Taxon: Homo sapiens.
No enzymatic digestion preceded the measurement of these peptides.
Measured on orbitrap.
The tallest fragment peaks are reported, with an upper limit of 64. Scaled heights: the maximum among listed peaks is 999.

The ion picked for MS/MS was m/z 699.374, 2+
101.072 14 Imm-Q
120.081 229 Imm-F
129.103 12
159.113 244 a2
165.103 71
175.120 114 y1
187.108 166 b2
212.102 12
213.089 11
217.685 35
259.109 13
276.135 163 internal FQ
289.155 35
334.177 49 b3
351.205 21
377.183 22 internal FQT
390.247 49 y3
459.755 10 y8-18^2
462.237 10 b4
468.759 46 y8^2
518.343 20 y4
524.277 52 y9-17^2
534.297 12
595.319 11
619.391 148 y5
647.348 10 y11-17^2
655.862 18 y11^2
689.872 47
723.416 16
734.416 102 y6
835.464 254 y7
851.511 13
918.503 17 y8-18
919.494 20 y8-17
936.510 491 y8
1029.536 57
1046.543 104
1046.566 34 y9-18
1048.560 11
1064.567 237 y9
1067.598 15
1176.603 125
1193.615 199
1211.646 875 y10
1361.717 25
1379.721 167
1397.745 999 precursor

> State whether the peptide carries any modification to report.
No, none.

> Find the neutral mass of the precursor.
1396.733 Da, the result of (m/z minus 1.00728) times 2.

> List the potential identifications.
SVFQTTDTKSKR, probability 99%